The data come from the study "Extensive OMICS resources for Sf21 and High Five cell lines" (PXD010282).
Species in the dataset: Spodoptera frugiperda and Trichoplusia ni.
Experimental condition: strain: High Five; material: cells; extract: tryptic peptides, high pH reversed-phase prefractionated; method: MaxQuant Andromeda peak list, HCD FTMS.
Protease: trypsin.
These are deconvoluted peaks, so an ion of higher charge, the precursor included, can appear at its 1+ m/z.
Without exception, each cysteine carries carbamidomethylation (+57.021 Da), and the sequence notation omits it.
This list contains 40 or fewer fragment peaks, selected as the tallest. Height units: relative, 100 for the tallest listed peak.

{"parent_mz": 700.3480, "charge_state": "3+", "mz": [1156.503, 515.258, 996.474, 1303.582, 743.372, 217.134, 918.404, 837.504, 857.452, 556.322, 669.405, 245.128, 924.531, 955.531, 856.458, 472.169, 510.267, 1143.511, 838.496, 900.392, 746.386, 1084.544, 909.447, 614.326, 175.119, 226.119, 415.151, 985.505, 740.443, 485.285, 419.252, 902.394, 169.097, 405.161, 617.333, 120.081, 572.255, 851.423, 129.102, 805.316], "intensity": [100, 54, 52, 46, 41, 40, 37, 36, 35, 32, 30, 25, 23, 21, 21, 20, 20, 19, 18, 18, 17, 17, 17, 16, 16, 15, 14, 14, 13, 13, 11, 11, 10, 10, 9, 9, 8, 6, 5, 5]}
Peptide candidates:
  VGMVTPSDDLCSPAIAVNPR 90%
PTMs: only the fixed ones | Calculated monoisotopic mass: 2098.0187 Da | Error: +1.6 ppm | Matched intensity: 21% | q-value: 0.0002
Identified fragments:
175.119	y1
485.285	y4
556.322	y5
669.405	y6
740.443	y7
837.504	y8
419.252	y8^2
924.531	y9
902.394	b9
129.102	a2